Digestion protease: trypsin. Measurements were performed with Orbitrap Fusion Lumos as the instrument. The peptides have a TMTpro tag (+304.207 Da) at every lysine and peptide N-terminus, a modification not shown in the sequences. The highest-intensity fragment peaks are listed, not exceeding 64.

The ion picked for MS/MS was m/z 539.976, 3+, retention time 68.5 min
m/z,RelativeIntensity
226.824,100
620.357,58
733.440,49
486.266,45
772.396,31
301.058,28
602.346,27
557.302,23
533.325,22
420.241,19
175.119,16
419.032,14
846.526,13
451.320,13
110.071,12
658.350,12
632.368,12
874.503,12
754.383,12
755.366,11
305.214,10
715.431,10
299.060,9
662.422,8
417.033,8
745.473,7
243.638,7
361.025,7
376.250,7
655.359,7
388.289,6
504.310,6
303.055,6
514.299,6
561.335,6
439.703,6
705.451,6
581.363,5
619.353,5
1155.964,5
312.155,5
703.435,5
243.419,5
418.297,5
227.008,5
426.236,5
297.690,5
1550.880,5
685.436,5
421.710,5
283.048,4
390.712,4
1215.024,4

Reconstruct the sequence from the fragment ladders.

The precursor m/z of 539.976 at charge 3+ translates to a neutral mass of 1616.906 Da.

Reading the y ions from the C-terminus, with water plus a proton (19.018) as the start:
y1 175.119: +156.101 = R
y 486.266: +311.147 = residues not identified by this step
y 557.302: +71.036 = A
y 658.350: +101.048 = T
y 772.396: +114.046 = N
Last y ion to MH+: 845.52 = residues not identified by this step

From a start of one proton (1.007), the b ions read from the N-terminal end:
b1 420.241: +419.234 = D with the terminal +304.21
b2 533.325: +113.084 = L/I
b3 620.357: +87.032 = S
b4 733.440: +113.083 = L/I
b5 846.526: +113.086 = L/I

Putting the steps together: DLSLLNTA<311.147>R. This is not a full sequence. Each L may be isoleucine.

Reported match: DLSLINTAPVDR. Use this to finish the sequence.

The gap of 311.147 is PVD, calculated 311.148.
Total: 1616.906 Da calculated, 1616.906 Da from the precursor.

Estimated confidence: 99%
Assigned peaks: 175.119: y1, 243.638: y4^2+, 305.214: intact tag, 312.155: internal-PVD, 420.241: b1, 486.266: y4, 533.325: b2, 557.302: y5, 602.346: b3-H2O, 620.357: b3, 658.350: y6, 715.431: b4-H2O, 733.440: b4, 754.383: y7-H2O, 755.366: y7-NH3, 772.396: y7, 846.526: b5